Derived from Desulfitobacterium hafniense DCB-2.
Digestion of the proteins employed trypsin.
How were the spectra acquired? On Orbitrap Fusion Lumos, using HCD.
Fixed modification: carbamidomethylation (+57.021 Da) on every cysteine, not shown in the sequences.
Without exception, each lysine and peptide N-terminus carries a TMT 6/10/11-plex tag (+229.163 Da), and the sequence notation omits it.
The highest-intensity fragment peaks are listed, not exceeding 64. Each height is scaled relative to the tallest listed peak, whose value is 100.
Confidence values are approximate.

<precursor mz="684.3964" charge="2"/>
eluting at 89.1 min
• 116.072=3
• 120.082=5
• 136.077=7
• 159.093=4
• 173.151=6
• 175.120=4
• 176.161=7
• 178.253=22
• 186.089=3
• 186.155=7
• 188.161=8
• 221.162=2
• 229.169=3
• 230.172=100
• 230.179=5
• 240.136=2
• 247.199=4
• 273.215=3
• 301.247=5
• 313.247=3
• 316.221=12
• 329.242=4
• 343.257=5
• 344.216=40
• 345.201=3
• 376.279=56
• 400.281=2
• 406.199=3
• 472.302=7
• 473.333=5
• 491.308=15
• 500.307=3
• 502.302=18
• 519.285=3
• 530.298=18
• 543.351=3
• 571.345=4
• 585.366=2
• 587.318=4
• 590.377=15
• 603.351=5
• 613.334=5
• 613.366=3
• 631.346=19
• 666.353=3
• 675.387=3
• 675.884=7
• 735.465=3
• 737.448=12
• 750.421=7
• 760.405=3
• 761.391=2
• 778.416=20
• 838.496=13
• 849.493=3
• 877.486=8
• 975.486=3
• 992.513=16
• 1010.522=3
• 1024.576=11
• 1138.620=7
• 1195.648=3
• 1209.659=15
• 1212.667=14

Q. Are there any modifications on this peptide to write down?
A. None.

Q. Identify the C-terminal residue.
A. Lysine, i.e. K.

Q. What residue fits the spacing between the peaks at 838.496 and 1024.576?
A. Gap 186.080: tryptophan (W), residue mass 186.079.

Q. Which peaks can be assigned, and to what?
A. 120.082 is imm. F, 159.093 is imm. W, 230.172 is whole tag, 316.221 is a1, 344.216 is b1, 376.279 is y1, 491.308 is y2, 502.302 is a2, 530.298 is b2, 590.377 is y3, 603.351 is a3, 613.334 is b3-H2O, 631.346 is b3, 675.387 is precursor-H2O^2+, 675.884 is precursor-NH3^2+, 737.448 is y4, 750.421 is a4, 760.405 is b4-H2O, 761.391 is b4-NH3, 778.416 is b4, 838.496 is y5, 849.493 is a5, 877.486 is b5, 975.486 is b6-NH3, 992.513 is b6, 1024.576 is y6

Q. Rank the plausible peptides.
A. {"NWTFVDK": "confident"}

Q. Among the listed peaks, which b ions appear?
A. b1, b2, b3, b4, b5 and b6.

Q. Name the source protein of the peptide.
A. 4Fe-4S ferredoxin iron-sulfur binding domain-containing protein (Dhaf_4394, B8FVJ7), residues 107 to 113.

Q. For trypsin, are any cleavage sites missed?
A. Count: 0.

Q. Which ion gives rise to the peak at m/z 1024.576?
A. m/z 1024.576 = y6; the last 6 residues (WTFVDK), charge 1+.